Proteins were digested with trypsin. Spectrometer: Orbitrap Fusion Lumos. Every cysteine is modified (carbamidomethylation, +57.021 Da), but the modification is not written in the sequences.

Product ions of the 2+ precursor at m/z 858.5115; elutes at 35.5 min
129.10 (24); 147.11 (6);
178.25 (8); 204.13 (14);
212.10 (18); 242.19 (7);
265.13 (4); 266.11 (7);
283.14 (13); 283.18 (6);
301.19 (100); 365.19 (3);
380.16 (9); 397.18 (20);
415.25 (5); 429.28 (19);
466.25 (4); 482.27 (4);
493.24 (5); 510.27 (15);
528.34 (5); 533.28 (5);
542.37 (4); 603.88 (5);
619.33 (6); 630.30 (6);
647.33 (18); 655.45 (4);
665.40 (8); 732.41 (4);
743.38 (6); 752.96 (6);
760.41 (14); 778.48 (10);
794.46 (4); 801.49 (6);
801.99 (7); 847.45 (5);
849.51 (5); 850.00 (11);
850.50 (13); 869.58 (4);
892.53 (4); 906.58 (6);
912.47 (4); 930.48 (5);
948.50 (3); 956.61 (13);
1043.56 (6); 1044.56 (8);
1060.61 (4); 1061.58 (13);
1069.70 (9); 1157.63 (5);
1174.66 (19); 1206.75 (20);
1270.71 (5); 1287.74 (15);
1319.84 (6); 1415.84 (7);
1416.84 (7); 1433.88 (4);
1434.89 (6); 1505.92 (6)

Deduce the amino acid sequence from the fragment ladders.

The precursor sits at m/z 858.5115 with charge 2+, so the neutral mass is 1715.008 Da.

y series read C-terminus first; origin at water plus a proton (19.018):
y1 147.11: +128.09 = K
y2 204.13: +57.02 = G
y3 301.19: +97.06 = P
y4 429.28: +128.09 = K
y5 542.37: +113.09 = L/I
y6 655.45: +113.08 = L/I
y8 869.58: +214.13 = a mass that would fit L/I + T
y9 956.61: +87.03 = S
y10 1069.70: +113.09 = L/I
y11 1206.75: +137.05 = H
y12 1319.84: +113.09 = L/I
y13 1433.88: +114.04 = N
From the last y ion to the whole peptide (MH+): 282.14 = a stretch that the mass alone does not identify

We read the b series from the N-terminus, starting from a proton (1.007):
b2 212.10: +211.09 = a mass that would fit N + P
b3 283.14: +71.04 = A
b4 397.18: +114.04 = N
b5 510.27: +113.09 = L/I
b6 647.33: +137.06 = H
b7 760.41: +113.08 = L/I
b8 847.45: +87.04 = S
b9 948.50: +101.05 = T
b10 1061.58: +113.08 = L/I
b11 1174.66: +113.08 = L/I
b12 1287.74: +113.08 = L/I
b13 1415.84: +128.10 = K
Beyond the last b ion, up to the whole peptide (MH+, less water): 282.17 = a stretch that the mass alone does not identify

Putting the steps together: [211.09 Da]ANLHLSTLLLKPGK. This is not a full sequence. Any L could be I.

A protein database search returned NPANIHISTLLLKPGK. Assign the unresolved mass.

211.09 Da is NP, whose residues add up to 211.096.
Calculated mass 1715.009 Da; observed 1715.008 Da.

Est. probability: 99%
Labelled peaks: 129.10 [y_1-18] | 147.11 [y_1] | 204.13 [y_2] | 212.10 [b_2] | 242.19 [int(LK)] | 265.13 [b_3-18] | 266.11 [b_3-17] | 283.14 [b_3] | 283.18 [y_3-18] | 301.19 [y_3] | 365.19 [int(NIH)] | 380.16 [b_4-17] | 397.18 [b_4] | 415.25 [int(ISTL)] | 429.28 [y_4] | 482.27 [a_5] | 493.24 [b_5-17] | 510.27 [b_5] | 533.28 [int(PANIH)] | 542.37 [y_5] | 603.88 [y_11^2] | 619.33 [a_6] | 630.30 [b_6-17] | 647.33 [b_6] | 655.45 [y_6] | 743.38 [b_7-17] | 752.96 [y_14^2] | 760.41 [b_7] | 801.49 [y_15^2] | 801.99 [y_15^2+i] | 847.45 [b_8] | 849.51 [p-18^2] | 850.00 [p-17^2] | 850.50 [p-17^2+i] | 869.58 [y_8] | 930.48 [b_9-18] | 948.50 [b_9] | 956.61 [y_9] | 1043.56 [b_10-18] | 1044.56 [b_10-18+i] | 1061.58 [b_10] | 1069.70 [y_10] | 1157.63 [b_11-17] | 1174.66 [b_11] | 1206.75 [y_11] | 1270.71 [b_12-17] | 1287.74 [b_12] | 1319.84 [y_12] | 1415.84 [b_13] | 1416.84 [y_13-17] | 1433.88 [y_13]